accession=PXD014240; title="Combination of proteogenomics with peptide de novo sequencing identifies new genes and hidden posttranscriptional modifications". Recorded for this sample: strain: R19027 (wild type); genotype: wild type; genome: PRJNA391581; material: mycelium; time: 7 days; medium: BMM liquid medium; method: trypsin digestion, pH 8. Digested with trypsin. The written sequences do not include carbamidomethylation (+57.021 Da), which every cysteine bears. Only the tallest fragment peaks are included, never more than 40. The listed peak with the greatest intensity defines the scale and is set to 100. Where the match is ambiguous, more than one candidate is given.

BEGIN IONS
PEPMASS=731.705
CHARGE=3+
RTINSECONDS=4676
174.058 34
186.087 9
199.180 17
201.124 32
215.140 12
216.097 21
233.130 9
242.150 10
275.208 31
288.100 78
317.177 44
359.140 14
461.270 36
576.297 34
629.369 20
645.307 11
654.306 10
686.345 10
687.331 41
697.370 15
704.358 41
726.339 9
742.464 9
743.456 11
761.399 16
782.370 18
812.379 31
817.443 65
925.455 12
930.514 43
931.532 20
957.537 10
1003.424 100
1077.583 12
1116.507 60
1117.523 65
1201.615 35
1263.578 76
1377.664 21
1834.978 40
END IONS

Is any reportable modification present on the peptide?
Yes. The peptide carries the following: acetylation on the N-terminus.

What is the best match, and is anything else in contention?
[Acetyl]-MNAPDRFELFLLQDGEKK
Certainty: firm, 99%

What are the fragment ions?
b8	1003.424
b2	288.100
b10	1263.578
y7	817.443
b9	1116.507
y8	930.514
y6	704.358
y6-17	687.331
y15	1834.978
y4	461.270
b1	174.058
y5	576.297
y2	275.208
b3	359.140
y9	1077.583
y6-18	686.345
internal LQ	242.150
internal NA	186.087

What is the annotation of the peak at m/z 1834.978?
The ion observed at m/z 1834.978 is y15. It represents the last 15 residues (PDRFELFLLQDGEKK), charge 1+.

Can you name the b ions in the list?
b1, b2, b3, b8, b9 and b10.

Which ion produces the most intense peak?
The peak at m/z 1003.424 belongs to b8, i.e. the first 8 residues (MNAPDRFE), charge 1+.

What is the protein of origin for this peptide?
DNA-directed RNA polymerase RBP11-like dimerisation domain-containing protein (SMACR_02632, A0A8S9A5K0), residues 1 to 18.